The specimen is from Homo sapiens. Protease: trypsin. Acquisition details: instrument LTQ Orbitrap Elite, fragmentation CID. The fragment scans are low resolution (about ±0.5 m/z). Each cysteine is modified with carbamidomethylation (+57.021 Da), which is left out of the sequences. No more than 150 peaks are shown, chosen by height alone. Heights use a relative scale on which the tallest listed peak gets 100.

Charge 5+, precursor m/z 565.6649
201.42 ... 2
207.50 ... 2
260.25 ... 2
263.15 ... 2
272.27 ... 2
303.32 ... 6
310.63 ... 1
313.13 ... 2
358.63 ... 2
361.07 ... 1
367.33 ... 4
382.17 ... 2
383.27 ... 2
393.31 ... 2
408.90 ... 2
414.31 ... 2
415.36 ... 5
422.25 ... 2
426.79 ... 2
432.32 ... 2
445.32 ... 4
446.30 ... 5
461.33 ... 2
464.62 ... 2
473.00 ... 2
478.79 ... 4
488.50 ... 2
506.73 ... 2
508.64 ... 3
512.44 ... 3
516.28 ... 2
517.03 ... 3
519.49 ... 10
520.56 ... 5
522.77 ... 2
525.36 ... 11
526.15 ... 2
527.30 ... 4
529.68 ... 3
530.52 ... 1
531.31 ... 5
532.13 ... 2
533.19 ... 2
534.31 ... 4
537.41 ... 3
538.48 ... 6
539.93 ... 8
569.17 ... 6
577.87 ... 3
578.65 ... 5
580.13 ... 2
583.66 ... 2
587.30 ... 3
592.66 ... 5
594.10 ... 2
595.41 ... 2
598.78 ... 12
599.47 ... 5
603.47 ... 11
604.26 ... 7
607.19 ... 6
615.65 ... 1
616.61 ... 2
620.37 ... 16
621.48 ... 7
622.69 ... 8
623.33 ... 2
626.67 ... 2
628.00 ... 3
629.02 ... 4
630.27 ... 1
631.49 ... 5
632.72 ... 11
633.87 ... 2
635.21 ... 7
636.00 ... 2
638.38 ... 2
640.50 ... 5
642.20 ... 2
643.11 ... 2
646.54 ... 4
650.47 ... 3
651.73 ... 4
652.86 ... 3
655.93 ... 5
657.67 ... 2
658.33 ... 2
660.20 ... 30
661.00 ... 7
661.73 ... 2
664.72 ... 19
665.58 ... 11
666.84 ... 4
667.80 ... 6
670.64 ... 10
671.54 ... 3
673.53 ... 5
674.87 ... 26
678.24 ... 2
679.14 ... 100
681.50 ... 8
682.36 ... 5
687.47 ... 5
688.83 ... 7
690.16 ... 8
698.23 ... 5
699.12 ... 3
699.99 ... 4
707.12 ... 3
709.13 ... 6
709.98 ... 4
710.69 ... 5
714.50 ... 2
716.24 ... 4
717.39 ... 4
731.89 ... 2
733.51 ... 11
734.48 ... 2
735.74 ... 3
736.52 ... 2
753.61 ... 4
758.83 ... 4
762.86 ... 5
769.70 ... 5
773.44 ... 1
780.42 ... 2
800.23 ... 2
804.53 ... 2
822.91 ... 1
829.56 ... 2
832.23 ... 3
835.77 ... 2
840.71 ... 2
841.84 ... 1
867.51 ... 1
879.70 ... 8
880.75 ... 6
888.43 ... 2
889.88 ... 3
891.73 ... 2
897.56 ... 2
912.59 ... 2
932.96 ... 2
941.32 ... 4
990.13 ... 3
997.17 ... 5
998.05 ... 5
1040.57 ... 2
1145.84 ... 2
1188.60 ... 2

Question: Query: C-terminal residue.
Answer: Arginine (R).

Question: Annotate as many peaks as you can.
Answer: 303.32 [y2]; 432.32 [y3]; 519.49 [y4]; 620.37 [y5]; 733.51 [y6]; 603.47 [y5-NH3]; 525.36 [y9++ or b9-H2O++]; 621.48 [y5 isotope]; 734.48 [y6 isotope]

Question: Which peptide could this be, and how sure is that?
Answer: LGEDHKQCVPHDQCACGVLTSEKR (secure)

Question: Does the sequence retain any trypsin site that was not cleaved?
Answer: Yes: after K6 and K23 (2 in all).